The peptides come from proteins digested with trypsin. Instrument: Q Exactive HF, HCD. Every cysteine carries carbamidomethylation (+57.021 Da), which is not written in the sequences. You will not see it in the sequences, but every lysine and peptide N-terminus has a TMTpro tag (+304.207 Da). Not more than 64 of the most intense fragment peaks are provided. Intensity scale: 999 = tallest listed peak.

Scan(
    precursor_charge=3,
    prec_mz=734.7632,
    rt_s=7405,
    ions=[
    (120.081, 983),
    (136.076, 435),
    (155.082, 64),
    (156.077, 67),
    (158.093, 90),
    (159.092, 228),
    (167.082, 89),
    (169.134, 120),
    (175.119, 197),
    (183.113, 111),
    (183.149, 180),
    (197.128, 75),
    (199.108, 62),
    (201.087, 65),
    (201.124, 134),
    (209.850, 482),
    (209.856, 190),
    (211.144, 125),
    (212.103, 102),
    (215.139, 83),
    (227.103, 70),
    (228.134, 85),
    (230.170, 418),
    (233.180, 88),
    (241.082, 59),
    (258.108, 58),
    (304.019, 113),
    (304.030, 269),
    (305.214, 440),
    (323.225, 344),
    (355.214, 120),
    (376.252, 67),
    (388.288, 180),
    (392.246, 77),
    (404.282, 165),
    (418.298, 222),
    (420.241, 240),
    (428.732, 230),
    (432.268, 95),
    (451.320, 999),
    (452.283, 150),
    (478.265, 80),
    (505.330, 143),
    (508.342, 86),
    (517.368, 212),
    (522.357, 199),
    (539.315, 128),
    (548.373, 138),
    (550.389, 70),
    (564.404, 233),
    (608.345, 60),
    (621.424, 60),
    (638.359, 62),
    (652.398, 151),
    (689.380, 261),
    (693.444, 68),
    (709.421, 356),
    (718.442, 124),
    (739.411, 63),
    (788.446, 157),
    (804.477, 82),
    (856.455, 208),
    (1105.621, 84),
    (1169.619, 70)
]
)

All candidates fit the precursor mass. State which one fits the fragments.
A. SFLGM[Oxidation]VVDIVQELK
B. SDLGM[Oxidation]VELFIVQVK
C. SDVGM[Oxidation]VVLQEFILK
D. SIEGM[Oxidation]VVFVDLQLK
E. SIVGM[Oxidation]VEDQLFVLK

SFLGM[Oxidation]VVDIVQELK, candidate A. b and y ions matched to peaks: 9 for A, 3 for B, 3 for C, 4 for D and 4 for E.

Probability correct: 0.99
Fragment matches: 451.320: y1+, 564.404: y2+, 693.444: y3+, 392.246: b1+, 539.315: b2+, 652.398: b3+, 709.421: b4+, 856.455: b5+, 1169.619: b8+, 804.477: y4-NH3+, 1105.621: b8-CH4SO+, 120.081: immonium F, 305.214: whole tag